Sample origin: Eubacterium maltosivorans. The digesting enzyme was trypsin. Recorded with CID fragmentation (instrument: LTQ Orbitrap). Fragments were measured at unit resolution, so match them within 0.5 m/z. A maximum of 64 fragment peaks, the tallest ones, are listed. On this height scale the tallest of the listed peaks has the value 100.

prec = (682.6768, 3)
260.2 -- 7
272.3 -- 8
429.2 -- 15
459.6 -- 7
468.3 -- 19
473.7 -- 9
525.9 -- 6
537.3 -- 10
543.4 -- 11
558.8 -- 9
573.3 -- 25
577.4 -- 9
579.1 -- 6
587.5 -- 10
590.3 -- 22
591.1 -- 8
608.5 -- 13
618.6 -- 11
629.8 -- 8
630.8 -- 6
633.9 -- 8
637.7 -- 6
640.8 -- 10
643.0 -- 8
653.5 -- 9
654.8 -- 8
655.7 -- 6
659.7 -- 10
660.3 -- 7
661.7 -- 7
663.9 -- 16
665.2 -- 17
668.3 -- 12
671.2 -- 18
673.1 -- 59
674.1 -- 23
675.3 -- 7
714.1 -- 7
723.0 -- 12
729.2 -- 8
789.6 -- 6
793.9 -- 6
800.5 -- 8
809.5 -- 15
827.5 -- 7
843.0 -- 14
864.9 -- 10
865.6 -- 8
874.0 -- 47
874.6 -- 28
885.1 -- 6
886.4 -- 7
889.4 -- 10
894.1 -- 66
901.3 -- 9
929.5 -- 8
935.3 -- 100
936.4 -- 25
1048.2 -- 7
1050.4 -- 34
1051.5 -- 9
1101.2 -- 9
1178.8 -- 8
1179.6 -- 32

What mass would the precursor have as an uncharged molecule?
2045.009 Da, where the mass equals 3 times (m/z − 1.00728).

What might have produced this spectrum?
WIENKDDAEGSKAAAAELK
Probability: 99%

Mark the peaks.
894.1 is b17++ | 673.1 is y7 | 874.0 is y17++ | 573.3 is y12++ | 674.1 is y7 iso1 | 671.2 is b5 | 429.2 is b3 | 809.5 is y16++ | 723.0 is b13++ | 864.9 is y17-H2O++ | 901.3 is b7 | 1101.2 is b9 | 473.7 is y10++ | 260.2 is y2 | 793.9 is b15++

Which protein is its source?
Pyruvate:ferredoxin oxidoreductase (nifJ, A0A4P9C5U9), residues 913 to 931.

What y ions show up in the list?
y2, y7, y10, y12, y16 and y17.